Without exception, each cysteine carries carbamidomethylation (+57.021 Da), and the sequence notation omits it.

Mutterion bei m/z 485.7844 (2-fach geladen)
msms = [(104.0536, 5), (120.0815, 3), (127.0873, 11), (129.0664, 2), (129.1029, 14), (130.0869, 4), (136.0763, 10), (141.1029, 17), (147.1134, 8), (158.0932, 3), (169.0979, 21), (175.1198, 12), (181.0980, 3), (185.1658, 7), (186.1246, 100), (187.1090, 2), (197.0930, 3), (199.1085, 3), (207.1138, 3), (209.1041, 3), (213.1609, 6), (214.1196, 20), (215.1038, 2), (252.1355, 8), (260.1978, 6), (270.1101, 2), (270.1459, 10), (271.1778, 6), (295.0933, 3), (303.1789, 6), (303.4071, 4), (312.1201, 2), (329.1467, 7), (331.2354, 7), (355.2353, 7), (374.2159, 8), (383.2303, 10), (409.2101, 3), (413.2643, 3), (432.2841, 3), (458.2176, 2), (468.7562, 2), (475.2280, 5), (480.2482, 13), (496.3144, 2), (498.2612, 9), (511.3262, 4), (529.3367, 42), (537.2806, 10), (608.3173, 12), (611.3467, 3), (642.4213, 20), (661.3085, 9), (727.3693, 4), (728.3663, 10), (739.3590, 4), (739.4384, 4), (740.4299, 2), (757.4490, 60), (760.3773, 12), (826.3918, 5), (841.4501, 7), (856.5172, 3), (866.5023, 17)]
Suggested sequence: NVDLPTAIK
Estimated confidence: 99%
Other contenders: nothing close
Formula: C43H75N11O14 | Precursor error: +4.9 ppm | Explained intensity: 56% | Backbone bonds with an ion: 8 of 8 | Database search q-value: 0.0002 | Measured neutral mass: 969.554 Da | Cleavage: one end was not made by the enzyme | Order taken from the database: none
Ion assignments:
ion	m/z
a2	186.1246
y7	757.4490
y5	529.3367
b2	214.1196
y6	642.4213
y1-H2O	129.1029
internal PTA	270.1459
internal LPTA	383.2303
internal PTA-H2O	252.1355
y1	147.1134
b3	329.1467
y3	331.2354
y2	260.1978
y5-H2O	511.3262
y7-H2O	739.4384
y1-NH3	130.0869
internal PT-H2O	181.0980
b2-NH3	197.0930
y8	856.5172
y4	432.2841
internal PT	199.1085
internal VD-CO	187.1090
internal VD	215.1038
b3-NH3	312.1201

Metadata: Sample source (organism): Drosophila melanogaster. The digest was prepared with trypsin. Fragmentation = HCD.